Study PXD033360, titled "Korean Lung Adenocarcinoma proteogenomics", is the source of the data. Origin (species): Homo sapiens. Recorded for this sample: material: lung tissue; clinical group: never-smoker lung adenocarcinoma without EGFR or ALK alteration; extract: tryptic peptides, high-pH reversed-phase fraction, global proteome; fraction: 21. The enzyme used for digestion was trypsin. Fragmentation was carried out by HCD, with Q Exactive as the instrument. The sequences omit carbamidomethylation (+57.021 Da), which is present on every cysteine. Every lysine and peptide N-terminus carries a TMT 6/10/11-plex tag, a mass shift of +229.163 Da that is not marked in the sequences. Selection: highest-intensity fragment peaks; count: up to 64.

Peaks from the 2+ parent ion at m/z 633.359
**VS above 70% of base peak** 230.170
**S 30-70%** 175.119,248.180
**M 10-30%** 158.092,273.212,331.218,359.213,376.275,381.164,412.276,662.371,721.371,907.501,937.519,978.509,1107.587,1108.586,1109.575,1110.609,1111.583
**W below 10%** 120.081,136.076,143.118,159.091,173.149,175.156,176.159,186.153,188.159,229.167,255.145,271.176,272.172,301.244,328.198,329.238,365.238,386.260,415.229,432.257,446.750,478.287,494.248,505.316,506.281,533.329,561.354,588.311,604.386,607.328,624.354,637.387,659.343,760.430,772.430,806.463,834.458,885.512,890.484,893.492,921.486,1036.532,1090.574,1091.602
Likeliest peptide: EFTNLSGIR 99%
Modifications: only the fixed ones; Formula: C53[13C]4H93N14[15N]O17; Theoretical neutral mass: 1264.6978 Da; Share of listed intensity explained: 43%; Bond coverage: 8 of 8; Source protein: Ubiquitin carboxyl-terminal hydrolase 40 (USP40, Q9NVE5); Protein's organism: Homo sapiens; Stretches of unproven order: none
Fragment assignments:
ion	m/z
y1	175.119
y4	432.257
y7	760.430
y8	907.501
b1	359.213
b2	506.281
b3	607.328
b4	721.371
b5	834.458
b6	921.486
b7	978.509
b8	1091.602
y1-17	158.092
y2-17	271.176
y3-17	328.198
y4-17	415.229
a1	331.218
a2	478.287
a5	806.463
a6	893.492
precursor-18^2	624.354
imm(F)	120.081
intact tag	230.170